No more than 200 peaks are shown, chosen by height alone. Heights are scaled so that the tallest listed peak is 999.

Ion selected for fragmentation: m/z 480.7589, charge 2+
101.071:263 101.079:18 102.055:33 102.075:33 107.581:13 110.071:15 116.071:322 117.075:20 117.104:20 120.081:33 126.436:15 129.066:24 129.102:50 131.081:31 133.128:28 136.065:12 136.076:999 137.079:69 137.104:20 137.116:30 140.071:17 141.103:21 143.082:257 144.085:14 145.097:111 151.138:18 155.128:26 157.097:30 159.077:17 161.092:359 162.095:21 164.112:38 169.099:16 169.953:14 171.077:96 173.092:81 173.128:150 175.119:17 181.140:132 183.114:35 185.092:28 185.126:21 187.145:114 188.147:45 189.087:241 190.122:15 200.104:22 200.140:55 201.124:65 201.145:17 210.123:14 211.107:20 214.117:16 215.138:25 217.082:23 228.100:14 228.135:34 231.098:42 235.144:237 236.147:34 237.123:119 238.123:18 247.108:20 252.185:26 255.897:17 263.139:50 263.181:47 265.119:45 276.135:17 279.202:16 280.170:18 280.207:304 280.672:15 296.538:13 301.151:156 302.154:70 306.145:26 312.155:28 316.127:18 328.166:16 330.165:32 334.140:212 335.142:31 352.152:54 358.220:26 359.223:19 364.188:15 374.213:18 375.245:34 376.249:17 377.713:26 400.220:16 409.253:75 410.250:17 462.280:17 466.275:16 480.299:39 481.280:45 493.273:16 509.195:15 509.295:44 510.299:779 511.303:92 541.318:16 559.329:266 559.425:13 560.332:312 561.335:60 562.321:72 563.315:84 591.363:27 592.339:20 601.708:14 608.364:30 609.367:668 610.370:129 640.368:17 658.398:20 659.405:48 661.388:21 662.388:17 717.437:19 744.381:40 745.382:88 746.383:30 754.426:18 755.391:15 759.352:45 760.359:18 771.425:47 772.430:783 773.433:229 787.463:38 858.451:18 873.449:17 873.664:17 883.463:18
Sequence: STYVTEVR[+6.0201], probability 99%
Mods: a heavy SILAC label on R8 | Molecular formula: C35[13C]6H67N11O15 | Theoretical neutral mass: 959.5019 Da | Cleavages seen: 6 of 7 | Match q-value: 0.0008 | Protein match: Kinectin (KTN1, Q86UP2) | Order not fixed by the main ion series: S1-T2
Peaks accounted for: 181.140 y(1), 280.207 y(2), 409.253 y(3), 510.299 y(4), 609.367 y(5), 772.430 y(6), 189.087 b(2), 352.152 b(3), 164.112 y(1)-NH3, 263.181 y(2)-NH3, 493.273 y(4)-NH3, 591.363 y(5)-H2O, 592.339 y(5)-NH3, 754.426 y(6)-H2O, 377.713 y(6)-H2O^2+, 171.077 b(2)-H2O, 334.140 b(3)-H2O, 161.092 a(2), 173.128 internal VT-CO, 183.114 internal VT-H2O, 201.124 internal VT, 231.098 internal TE, 235.144 internal YV-CO, 237.123 internal TY-CO, 247.108 internal TY-H2O, 263.139 internal YV, 265.119 internal TY, 312.155 internal VTE-H2O, 330.165 internal VTE, 364.188 internal TYV, 102.055 Imm-E, 136.076 Imm-Y, 137.079 Imm-Y isotope, 162.095 a(2) isotope, 236.147 internal YV-CO isotope, 335.142 b(3)-H2O isotope, 511.303 y(4) isotope, 610.370 y(5) isotope, 773.433 y(6) isotope

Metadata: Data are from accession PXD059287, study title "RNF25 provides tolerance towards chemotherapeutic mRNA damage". Organism: Homo sapiens. The study asks how cells tolerate RNA damage caused by the chemotherapeutic nucleoside analogue azacytidine, and identifies RNF25 as a resistance factor and GCN1/GCN2 as mediators of the integrated stress response. Triple-SILAC-labelled HAP1 cells of different genotypes (control AAVS, RNF25, GCN1 or GCN2 knockout) were treated with cytidine or azacytidine for 4 hours. Labels were pooled, and ubiquitylome (diGly) and phosphoproteome enrichments were analysed. Sample conditions: strain: HAP1; material: cells; dose: 5 µM; time: 4 hours; extract: diGly (ubiquitin remnant) peptide enrichment. Proteolysis: trypsin. Instrument = Q Exactive Plus; fragmentation = HCD.